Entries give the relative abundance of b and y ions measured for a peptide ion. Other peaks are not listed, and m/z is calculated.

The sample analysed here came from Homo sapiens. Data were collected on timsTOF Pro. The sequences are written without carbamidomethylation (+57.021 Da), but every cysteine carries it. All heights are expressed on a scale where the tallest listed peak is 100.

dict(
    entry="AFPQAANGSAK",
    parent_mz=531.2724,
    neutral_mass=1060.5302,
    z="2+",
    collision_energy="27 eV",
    mz_values=[476.246, 515.261, 547.283, 618.321, 746.379, 843.432],
    intensity_values=[92, 92, 56, 90, 46, 100],
    assignment=["y5", "b5", "y6", "y7", "y8", "y9"]
)

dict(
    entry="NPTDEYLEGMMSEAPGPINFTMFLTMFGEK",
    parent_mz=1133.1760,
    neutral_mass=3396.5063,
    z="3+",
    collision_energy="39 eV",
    mz_values=[333.177, 480.245, 557.220, 611.286, 712.333, 720.284, 825.417, 833.368, 838.415, 915.452, 962.410, 1019.432, 1204.574, 1281.513, 1568.624],
    intensity_values=[100, 48, 35, 70, 44, 68, 71, 62, 68, 80, 20, 59, 88, 99, 90],
    assignment=["y3", "y4", "b5", "y5", "y6", "b6", "y7", "b7", "y14^2", "y16^2", "b8", "b9", "y10", "b11", "b14"]
)

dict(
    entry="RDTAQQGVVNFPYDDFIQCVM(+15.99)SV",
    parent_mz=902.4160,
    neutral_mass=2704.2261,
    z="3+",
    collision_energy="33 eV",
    mz_values=[451.222, 478.251, 535.273, 608.807, 611.253, 739.311, 852.395, 856.427, 927.426, 955.496, 1047.998, 1069.538],
    intensity_values=[38, 100, 48, 90, 83, 66, 15, 45, 69, 60, 58, 31],
    assignment=["y4", "b9^2", "b10^2", "b11^2", "y5", "y6", "y7", "b8", "b16^2", "b9", "b18^2", "b10"]
)

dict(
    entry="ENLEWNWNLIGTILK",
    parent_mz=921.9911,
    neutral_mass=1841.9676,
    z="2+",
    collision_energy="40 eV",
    mz_values=[486.219, 531.350, 644.434, 1057.641, 1171.683],
    intensity_values=[55, 100, 18, 39, 70],
    assignment=["b4", "y5", "y6", "y9", "y10"]
)

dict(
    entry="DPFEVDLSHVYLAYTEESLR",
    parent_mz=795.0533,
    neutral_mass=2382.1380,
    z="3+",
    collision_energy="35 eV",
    mz_values=[360.155, 489.198, 570.272, 633.320, 734.368, 784.391, 897.431, 898.447, 947.981, 968.468, 1012.502, 1040.468, 1081.552, 1086.036, 1343.684],
    intensity_values=[89, 50, 72, 47, 67, 95, 70, 63, 62, 54, 75, 52, 21, 100, 47],
    assignment=["b3", "b4", "b10^2", "y5", "y6", "y13^2", "y7", "y15^2", "y16^2", "y8", "y17^2", "b9", "y9", "y18^2", "y11"]
)

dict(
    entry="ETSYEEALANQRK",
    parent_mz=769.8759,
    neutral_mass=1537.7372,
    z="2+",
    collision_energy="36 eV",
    mz_values=[303.214, 318.130, 481.193, 545.315, 610.235, 616.353, 729.437, 739.278, 800.474, 929.516, 1058.559, 1221.622],
    intensity_values=[28, 33, 48, 100, 42, 86, 14, 39, 21, 22, 38, 32],
    assignment=["y2", "b3", "b4", "y4", "b5", "y5", "y6", "b6", "y7", "y8", "y9", "y10"]
)

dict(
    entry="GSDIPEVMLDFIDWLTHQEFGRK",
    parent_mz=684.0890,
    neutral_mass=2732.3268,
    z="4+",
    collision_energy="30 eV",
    mz_values=[260.088, 360.235, 373.172, 501.759, 507.304, 558.301, 651.341, 698.336, 708.855, 765.397, 829.376, 838.931, 896.444, 901.464, 942.460, 952.986, 1002.512, 1018.507],
    intensity_values=[78, 81, 89, 91, 63, 100, 64, 63, 93, 87, 40, 79, 72, 13, 58, 55, 60, 53],
    assignment=["b3", "y3", "b4", "y8^2", "y4", "y9^2", "y10^2", "b7", "y11^2", "y12^2", "b8", "y13^2", "y14^2", "y7", "b9", "y15^2", "y8", "y16^2"]
)

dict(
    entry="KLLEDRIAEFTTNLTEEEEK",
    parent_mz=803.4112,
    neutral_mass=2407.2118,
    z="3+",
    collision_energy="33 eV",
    mz_values=[378.224, 405.198, 484.313, 534.241, 599.340, 608.340, 658.864, 663.283, 709.388, 764.331, 766.409, 822.951, 873.475, 877.415, 991.458, 1027.482, 1084.024, 1092.505, 1131.560, 1140.566, 1193.553, 1215.673],
    intensity_values=[55, 35, 42, 30, 31, 42, 54, 51, 70, 34, 75, 50, 27, 43, 74, 37, 79, 27, 29, 100, 6, 19],
    assignment=["b6^2", "y3", "b4", "y4", "b5", "b10^2", "b11^2", "y5", "b12^2", "y6", "b13^2", "b14^2", "b15^2", "y7", "y8", "y17^2", "y18^2", "y9", "b19^2", "y19^2", "y10", "b10"]
)

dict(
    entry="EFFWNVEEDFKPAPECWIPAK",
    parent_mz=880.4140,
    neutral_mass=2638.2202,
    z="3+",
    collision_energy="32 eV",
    mz_values=[315.203, 424.187, 584.795, 610.266, 722.376, 724.309, 779.890, 823.377, 844.411, 903.439, 958.467, 1015.488, 1108.528, 1182.062],
    intensity_values=[58, 76, 79, 17, 44, 27, 27, 5, 37, 100, 35, 21, 39, 63],
    assignment=["y3", "b3", "y10^2", "b4", "y12^2", "b5", "y13^2", "b6", "y14^2", "y7", "y16^2", "y17^2", "y18^2", "y19^2"]
)

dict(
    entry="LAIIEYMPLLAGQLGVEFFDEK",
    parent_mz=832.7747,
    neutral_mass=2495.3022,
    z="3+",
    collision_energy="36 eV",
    mz_values=[298.213, 538.251, 540.339, 542.271, 685.319, 703.403, 814.362, 831.940, 834.443, 913.430, 931.496, 970.452, 1044.580, 1083.536, 1157.664, 1268.616],
    intensity_values=[46, 44, 34, 69, 41, 100, 23, 55, 27, 34, 31, 21, 32, 37, 12, 27],
    assignment=["b3", "y4", "b5", "y9^2", "y5", "b6", "y6", "y15^2", "b7", "y7", "b8", "y8", "b9", "y9", "b10", "y11"]
)

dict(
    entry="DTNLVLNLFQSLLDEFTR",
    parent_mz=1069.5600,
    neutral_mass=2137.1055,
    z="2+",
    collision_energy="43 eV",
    mz_values=[331.125, 423.235, 444.209, 543.277, 552.278, 656.361, 667.305, 770.404, 780.389, 883.488, 893.473, 980.505, 1030.557, 1158.615, 1255.632, 1368.716, 1595.843],
    intensity_values=[75, 61, 97, 51, 49, 91, 100, 89, 61, 58, 21, 58, 38, 67, 42, 64, 17],
    assignment=["b3", "y3", "b4", "b5", "y4", "b6", "y5", "b7", "y6", "b8", "y7", "y8", "b9", "b10", "y10", "y11", "y13"]
)

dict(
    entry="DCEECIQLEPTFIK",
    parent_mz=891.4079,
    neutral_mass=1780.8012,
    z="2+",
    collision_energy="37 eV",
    mz_values=[260.197, 276.065, 405.107, 407.265, 508.313, 534.150, 605.366, 694.181, 734.408, 807.265, 847.492, 935.323, 975.551, 1048.407, 1088.635, 1177.450, 1248.666, 1377.708, 1506.751],
    intensity_values=[32, 100, 94, 21, 27, 37, 67, 39, 40, 34, 19, 34, 47, 28, 38, 30, 24, 29, 18],
    assignment=["y2", "b2", "b3", "y3", "y4", "b4", "y5", "b5", "y6", "b6", "y7", "b7", "y8", "b8", "y9", "b9", "y10", "y11", "y12"]
)

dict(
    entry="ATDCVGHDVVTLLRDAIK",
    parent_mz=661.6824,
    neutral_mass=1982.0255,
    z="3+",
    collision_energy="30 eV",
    mz_values=[288.119, 331.234, 428.666, 547.218, 564.361, 602.362, 621.874, 690.404, 718.915, 768.449, 826.907, 828.530, 848.464, 856.325, 862.425, 905.978, 918.967, 929.578, 955.394, 956.501, 1028.646, 1054.462, 1155.510, 1242.742],
    intensity_values=[74, 26, 56, 30, 59, 40, 71, 23, 100, 25, 36, 21, 35, 24, 42, 49, 49, 4, 23, 51, 31, 26, 15, 18],
    assignment=["b3", "y3", "b8^2", "b5", "y10^2", "y5", "y11^2", "y12^2", "y13^2", "y14^2", "b15^2", "y7", "y15^2", "b8", "b16^2", "y16^2", "b17^2", "y8", "b9", "y17^2", "y9", "b10", "b11", "y11"]
)

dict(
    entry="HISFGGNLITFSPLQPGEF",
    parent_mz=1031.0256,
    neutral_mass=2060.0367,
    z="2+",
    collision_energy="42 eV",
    mz_values=[295.129, 352.150, 449.203, 485.251, 577.262, 713.337, 787.398, 826.421, 874.430, 939.505, 1122.547, 1187.621, 1274.653, 1371.706, 1612.848],
    intensity_values=[36, 18, 100, 24, 25, 3, 36, 17, 13, 21, 28, 21, 29, 15, 15],
    assignment=["y2", "y3", "y4", "b4", "y5", "b7", "y7", "b8", "y8", "b9", "y10", "b11", "b12", "b13", "b15"]
)